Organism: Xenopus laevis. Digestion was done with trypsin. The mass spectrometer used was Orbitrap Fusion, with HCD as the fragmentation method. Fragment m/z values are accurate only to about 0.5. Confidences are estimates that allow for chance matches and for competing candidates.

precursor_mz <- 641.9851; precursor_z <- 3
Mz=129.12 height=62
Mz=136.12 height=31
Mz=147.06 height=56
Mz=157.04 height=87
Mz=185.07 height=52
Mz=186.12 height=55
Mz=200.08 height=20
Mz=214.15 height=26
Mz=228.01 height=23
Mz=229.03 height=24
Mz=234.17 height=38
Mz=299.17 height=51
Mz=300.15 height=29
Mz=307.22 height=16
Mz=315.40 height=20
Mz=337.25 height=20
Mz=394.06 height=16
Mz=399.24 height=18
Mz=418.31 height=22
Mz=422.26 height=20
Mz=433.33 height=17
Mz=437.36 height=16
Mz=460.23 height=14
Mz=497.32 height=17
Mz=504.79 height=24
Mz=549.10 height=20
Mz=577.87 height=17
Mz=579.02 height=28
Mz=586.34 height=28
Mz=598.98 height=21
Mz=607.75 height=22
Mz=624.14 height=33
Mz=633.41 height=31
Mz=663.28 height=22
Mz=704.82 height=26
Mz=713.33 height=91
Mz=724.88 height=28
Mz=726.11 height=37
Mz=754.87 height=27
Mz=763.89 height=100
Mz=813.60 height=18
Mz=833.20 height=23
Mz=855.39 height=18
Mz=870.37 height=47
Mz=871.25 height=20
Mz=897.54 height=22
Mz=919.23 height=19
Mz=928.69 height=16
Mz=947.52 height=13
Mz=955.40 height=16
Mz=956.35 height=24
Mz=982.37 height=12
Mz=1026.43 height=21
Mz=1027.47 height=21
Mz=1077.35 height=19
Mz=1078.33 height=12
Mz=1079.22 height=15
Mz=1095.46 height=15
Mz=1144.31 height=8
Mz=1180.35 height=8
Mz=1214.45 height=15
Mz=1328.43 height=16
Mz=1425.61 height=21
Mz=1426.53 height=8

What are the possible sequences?
1. ALNVTPNHSQEAEDALSK (0.99)

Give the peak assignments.
y1-18 129.12, y1 147.06, a2 157.04, b2 185.07, y2 234.17, b3 299.17, y4 418.31, y11-18(2+) 598.98, y11(2+) 607.75, y13(2+) 713.33, y14-18(2+) 754.87, y14(2+) 763.89, y15(2+) 813.60, y16(2+) 870.37, y10 1077.35, y10 isotope 1078.33, y11 1214.45, y12 1328.43, y13 1425.61, y13 isotope 1426.53

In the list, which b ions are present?
b2 and b3.

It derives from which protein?
Tetratricopeptide repeat protein 5 OB fold domain-containing protein (ttc5.S, A0A974DW49), residues 88 to 105.

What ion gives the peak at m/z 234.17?
The peak at m/z 234.17 is the ion y2, which here means the last 2 residues (SK), charge 1+.

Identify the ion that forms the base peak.
m/z 763.89 = y14(2+); the last 14 residues (TPNHSQEAEDALSK), charge 2+.